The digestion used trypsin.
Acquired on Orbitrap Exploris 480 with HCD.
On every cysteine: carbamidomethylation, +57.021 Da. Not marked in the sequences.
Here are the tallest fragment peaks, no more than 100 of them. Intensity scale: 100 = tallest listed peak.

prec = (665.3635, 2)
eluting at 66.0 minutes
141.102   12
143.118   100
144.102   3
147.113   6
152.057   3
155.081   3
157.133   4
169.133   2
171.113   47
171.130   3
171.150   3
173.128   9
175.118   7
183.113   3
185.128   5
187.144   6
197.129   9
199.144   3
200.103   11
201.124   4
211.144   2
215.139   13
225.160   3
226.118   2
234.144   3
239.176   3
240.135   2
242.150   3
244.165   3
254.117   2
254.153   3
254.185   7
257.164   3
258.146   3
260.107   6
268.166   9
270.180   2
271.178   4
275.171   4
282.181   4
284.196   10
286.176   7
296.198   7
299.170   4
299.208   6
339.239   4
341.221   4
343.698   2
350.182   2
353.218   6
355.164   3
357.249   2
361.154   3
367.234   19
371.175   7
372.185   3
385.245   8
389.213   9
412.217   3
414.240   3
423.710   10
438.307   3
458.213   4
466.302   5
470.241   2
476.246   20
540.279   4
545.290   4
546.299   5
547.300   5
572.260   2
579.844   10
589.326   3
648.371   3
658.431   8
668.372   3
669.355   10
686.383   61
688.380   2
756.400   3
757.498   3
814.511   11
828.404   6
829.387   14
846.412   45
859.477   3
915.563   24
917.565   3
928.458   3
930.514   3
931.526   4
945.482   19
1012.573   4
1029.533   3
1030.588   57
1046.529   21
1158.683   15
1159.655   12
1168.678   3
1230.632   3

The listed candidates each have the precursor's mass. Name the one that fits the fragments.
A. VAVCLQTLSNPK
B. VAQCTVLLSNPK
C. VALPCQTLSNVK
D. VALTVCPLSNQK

Result: D, VALTVCPLSNQK.

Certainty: 0.99
Fragment annotation: 143.12 a2; 147.11 y1; 157.13 internal-AL-CO; 171.11 b2; 173.13 internal-TV-CO; 183.11 internal-TV-H2O; 185.13 internal-AL; 187.14 internal-LT-CO; 197.13 internal-LT-H2O; 201.12 internal-TV; 211.14 internal-PL; 215.14 internal-LT; 258.15 y2-NH3; 260.11 internal-VC; 268.17 internal-ALT-H2O; 275.17 y2; 284.20 b3; 286.18 internal-ALT; 343.70 y6++; 357.25 a4; 361.15 internal-TVC; 367.23 b4-H2O; 371.18 internal-CPL; 372.19 y3-NH3; 385.25 b4; 389.21 y3; 412.22 internal-PLSN; 423.71 y7++; 466.30 b5-H2O; 470.24 internal-VCPL; 476.25 y4; 540.28 internal-PLSNQ; 589.33 y5; 668.37 y6-H2O; 669.36 y6-NH3; 686.38 y6; 828.40 y7-H2O; 829.39 y7-NH3; 846.41 y7; 928.46 y8-NH3; 945.48 y8; 1046.53 y9